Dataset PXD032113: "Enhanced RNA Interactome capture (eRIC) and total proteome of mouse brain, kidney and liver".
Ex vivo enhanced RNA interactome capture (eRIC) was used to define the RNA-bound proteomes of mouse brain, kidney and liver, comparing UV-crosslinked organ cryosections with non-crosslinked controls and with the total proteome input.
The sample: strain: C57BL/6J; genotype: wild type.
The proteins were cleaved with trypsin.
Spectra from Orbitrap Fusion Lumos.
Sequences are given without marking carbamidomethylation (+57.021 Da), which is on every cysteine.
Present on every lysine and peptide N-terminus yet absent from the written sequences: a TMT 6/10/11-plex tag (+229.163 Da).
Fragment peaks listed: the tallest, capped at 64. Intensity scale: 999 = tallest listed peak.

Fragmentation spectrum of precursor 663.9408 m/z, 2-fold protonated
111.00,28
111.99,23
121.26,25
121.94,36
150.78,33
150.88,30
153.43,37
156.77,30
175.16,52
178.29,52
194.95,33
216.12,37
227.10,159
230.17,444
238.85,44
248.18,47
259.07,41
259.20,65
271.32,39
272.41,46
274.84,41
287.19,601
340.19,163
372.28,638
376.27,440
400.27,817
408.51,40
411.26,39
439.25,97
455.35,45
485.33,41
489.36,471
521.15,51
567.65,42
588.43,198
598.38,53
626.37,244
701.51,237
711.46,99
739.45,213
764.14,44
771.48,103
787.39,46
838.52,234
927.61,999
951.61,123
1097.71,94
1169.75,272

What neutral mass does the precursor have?
1325.867 Da [(m/z − 1.00728) × 2].

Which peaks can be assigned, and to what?
y1+ +K at 376.27, y2+ +L at 489.36, y3+ +V at 588.43, y4+ +L at 701.51, y6+ +PE at 927.61, b1+ +G at 287.19, b2+ +I at 400.27, b4+ +PE at 626.37, b5+ +L at 739.45, b6+ +V at 838.52, b7+ +L at 951.61, a1+ at 259.20, a2+ at 372.28, a4+ at 598.38, a5+ at 711.46, int PE at 227.10, int IPE at 340.19, int PELV at 439.25, tag ion at 230.17

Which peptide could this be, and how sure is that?
* GIPELVLK (confident)

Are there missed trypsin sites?
It has none.

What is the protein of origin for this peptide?
Integrin alpha-6 (Itga6, Q61739), residues 660 to 667 (not unique: other genes encoding it, 1).

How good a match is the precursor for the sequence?
The calculated m/z is 663.9417, so the error is -1.3 ppm.